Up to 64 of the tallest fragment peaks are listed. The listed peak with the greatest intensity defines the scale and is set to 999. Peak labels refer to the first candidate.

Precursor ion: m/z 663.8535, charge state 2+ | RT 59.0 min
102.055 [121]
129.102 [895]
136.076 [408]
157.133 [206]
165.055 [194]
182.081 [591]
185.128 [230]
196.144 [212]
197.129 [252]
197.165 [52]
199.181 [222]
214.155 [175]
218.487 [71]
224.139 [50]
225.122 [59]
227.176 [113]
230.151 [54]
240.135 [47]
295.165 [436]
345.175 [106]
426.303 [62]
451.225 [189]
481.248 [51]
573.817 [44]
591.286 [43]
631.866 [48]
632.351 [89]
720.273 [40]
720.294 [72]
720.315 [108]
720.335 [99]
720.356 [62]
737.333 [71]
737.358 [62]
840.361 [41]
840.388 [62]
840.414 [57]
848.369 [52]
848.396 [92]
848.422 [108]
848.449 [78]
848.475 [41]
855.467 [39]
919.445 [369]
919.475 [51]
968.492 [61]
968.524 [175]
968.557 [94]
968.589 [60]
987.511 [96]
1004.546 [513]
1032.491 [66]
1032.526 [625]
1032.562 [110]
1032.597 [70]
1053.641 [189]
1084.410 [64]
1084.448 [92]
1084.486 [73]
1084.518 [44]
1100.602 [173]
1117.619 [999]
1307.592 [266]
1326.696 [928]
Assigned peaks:
* 182.081 = y1+ +Y
* 295.165 = y2+ +L
* 230.151 = b2+ +KT
* 345.175 = b3+ +D
* 591.286 = b5+ +M[Oxidation]V
* 720.315 = b6+ +E
* 848.422 = b7+ +K
* 919.445 = b8+ +A
* 1032.526 = b9+ +L
* 451.225 = b8-H2O++
* 1004.546 = a9+
* 1326.696 = precursor+
* 102.055 = imm E
* 136.076 = imm Y
Proposed peptides: {"KTDM[Oxidation]VEKALLY": "near certain, 99%"}
Mods: oxidation on M4 | Matched intensity: 41% | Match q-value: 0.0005 | Protein: Unconventional myosin-Id (MYO1D, O94832) | Position in protein: 307-317 | Taxon: Homo sapiens | Order not shown by the fragments: K1-T2, M4-V5

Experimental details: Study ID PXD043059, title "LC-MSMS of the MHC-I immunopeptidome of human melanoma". Organism of origin: Homo sapiens. Recorded for this sample: extract: MHC class I immunoprecipitated peptides. The analysis was done without digesting the sample with a protease. Note that the instrument was orbitrap.